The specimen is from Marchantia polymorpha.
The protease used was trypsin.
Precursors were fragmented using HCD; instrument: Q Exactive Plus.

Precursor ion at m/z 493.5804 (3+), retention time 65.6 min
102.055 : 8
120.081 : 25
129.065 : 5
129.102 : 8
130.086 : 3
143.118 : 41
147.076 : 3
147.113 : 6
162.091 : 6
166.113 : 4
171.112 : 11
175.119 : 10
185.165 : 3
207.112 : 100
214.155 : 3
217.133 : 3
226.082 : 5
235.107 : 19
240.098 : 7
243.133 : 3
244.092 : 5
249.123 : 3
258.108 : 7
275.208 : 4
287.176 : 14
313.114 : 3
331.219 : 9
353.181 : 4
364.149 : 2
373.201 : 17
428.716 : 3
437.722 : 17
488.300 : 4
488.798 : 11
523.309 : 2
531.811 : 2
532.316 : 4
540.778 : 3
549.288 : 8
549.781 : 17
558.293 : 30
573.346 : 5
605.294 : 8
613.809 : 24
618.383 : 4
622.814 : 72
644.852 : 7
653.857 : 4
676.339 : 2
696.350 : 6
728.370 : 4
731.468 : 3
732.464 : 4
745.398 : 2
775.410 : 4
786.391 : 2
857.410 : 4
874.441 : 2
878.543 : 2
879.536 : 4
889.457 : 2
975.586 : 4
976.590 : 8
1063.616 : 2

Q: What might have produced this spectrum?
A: SFEQIEGDIERR
Certainty: near certain

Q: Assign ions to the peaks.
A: 102.055: immonium E | 120.081: immonium F | 166.113: y2 2+ | 175.119: y1 | 207.112: a2 | 235.107: b2 | 240.098: int EQ-H2O | 243.133: int IE | 258.108: int EQ | 287.176: y4 2+ | 331.219: y2 | 364.149: b3 | 373.201: y6 2+ | 428.716: y7-H2O 2+ | 437.722: y7 2+ | 549.288: y9-H2O 2+ | 549.781: y9-NH3 2+ | 558.293: y9 2+ | 573.346: y4 | 605.294: b5 | 613.809: y10-H2O 2+ | 622.814: y10 2+ | 696.350: y11 2+ | 728.370: y6-NH3 | 745.398: y6 | 857.410: y7-NH3 | 874.441: y7

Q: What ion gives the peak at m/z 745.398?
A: m/z 745.398 represents y6, namely the last 6 residues (GDIERR), charge 1+.